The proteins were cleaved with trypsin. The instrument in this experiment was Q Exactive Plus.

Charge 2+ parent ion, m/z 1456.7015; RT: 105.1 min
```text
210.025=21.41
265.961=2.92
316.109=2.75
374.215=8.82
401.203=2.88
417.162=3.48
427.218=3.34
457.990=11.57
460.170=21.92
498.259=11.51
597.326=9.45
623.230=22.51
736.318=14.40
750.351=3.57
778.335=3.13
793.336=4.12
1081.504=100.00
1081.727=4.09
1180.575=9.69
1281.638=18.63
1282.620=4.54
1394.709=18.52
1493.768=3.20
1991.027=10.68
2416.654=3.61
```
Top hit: [+43.0058]-TAEDYLGEPVTEAVITVPAYFNDAQR
Chance of being right: 40%
Measured neutral mass: 2911.388 Da
Peak assignments: 374.215 (y3), 401.203 (int VTEA), 427.218 (int EPVT), 460.170 (b4), 498.259 (int PVTEA), 597.326 (int PVTEAV), 623.230 (b5), 736.318 (b6), 750.351 (y6), 793.336 (b7), 1081.504 (y9), 1180.575 (y10), 1281.638 (y11), 1394.709 (y12), 1493.768 (y13), 1991.027 (y18)